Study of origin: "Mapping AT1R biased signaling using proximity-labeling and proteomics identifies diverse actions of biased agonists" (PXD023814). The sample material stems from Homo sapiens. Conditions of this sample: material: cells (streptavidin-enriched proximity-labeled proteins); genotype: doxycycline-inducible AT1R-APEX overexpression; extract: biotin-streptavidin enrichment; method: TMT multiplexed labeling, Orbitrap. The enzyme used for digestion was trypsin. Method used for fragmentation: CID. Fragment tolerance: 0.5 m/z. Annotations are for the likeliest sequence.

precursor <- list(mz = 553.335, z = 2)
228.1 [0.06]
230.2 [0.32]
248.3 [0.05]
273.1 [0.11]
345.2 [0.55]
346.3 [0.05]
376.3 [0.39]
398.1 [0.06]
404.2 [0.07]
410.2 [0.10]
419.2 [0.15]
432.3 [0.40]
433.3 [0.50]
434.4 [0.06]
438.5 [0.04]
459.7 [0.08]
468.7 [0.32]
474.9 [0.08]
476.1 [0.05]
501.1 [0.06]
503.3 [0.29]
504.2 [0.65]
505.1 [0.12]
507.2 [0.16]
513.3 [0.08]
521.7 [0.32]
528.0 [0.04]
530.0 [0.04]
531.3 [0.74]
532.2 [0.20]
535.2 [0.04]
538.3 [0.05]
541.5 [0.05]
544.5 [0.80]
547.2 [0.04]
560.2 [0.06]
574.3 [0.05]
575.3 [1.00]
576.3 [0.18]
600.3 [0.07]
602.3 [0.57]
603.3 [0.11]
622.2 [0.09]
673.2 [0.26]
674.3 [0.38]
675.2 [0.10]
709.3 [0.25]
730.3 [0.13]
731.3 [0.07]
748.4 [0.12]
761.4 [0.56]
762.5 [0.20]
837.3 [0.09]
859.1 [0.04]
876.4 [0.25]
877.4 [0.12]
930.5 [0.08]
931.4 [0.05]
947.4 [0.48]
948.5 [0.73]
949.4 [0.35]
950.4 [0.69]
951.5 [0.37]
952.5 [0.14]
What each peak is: 376.3 -> y1 | 433.3 -> y2 | 504.2 -> y3 | 575.3 -> y4 | 674.3 -> y5 | 761.4 -> y6 | 345.2 -> b1 | 432.3 -> b2 | 531.3 -> b3 | 602.3 -> b4 | 673.2 -> b5 | 730.3 -> b6 | 513.3 -> b3-H2O | 404.2 -> a2 | 503.3 -> a3 | 574.3 -> a4 | 544.5 -> precursor-H2O++ | 434.4 -> y2 isotope | 505.1 -> y3 isotope | 532.2 -> b3 isotope | 576.3 -> y4 isotope | 603.3 -> b4 isotope | 675.2 -> y5 isotope | 731.3 -> b6 isotope | 762.5 -> y6 isotope
Best candidate: (tmt)-DSVAAGK(tmt) (0.99)
Modifications: a TMT 6/10/11-plex tag on the N-terminus and a TMT 6/10/11-plex tag on K7; Matched intensity: 58%; Bonds covered: 6 of 6; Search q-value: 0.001; Organism: Homo sapiens; Stretches of unproven order: none